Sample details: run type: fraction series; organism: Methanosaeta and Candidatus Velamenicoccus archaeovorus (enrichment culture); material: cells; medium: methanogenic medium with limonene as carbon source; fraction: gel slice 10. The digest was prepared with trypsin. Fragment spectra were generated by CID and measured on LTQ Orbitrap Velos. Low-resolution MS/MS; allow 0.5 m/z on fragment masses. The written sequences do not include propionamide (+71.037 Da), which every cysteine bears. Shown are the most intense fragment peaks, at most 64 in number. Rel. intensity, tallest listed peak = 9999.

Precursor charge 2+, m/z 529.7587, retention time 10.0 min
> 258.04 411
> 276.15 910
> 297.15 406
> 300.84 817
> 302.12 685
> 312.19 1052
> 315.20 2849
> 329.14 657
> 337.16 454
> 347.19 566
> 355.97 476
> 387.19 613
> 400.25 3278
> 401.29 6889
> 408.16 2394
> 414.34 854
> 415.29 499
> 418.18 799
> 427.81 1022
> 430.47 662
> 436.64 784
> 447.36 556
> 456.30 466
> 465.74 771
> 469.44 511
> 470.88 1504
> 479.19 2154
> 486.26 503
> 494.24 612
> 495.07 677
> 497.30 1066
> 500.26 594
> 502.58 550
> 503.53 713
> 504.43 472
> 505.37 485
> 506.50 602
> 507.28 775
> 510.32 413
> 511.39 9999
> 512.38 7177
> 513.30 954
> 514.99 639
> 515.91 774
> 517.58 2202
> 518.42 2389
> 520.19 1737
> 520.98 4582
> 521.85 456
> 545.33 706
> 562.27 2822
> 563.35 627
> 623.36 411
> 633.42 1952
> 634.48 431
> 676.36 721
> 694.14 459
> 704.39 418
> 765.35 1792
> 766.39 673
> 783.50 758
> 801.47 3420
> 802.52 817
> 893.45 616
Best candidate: EGAPAAGSAAKE
Chance of being right: 99%
PTMs: none
Formula: C43H71N13O18
Theoretical neutral mass: 1057.5040 Da
Mass error: -1.1 ppm
Explained intensity: 45%
Bond coverage: 8 of 11
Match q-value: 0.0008
Precursor neutral mass: 1057.503 Da
What each peak is:
276.15	y2
347.19	y3
418.18	y4
505.37	y5
562.27	y6
633.42	y7
704.39	y8
801.47	y9
401.29	y9++
258.04	b3
497.30	b6
400.25	y4-H2O
545.33	y6-NH3
427.81	y10-H2O++
337.16	b4-H2O
408.16	b5-H2O
479.19	b6-H2O
623.36	b8-H2O
765.35	b10-H2O
893.45	b11-H2O
520.98	p-H2O++
563.35	y6 iso1
634.48	y7 iso1
766.39	b10-H2O iso1
802.52	y9 iso1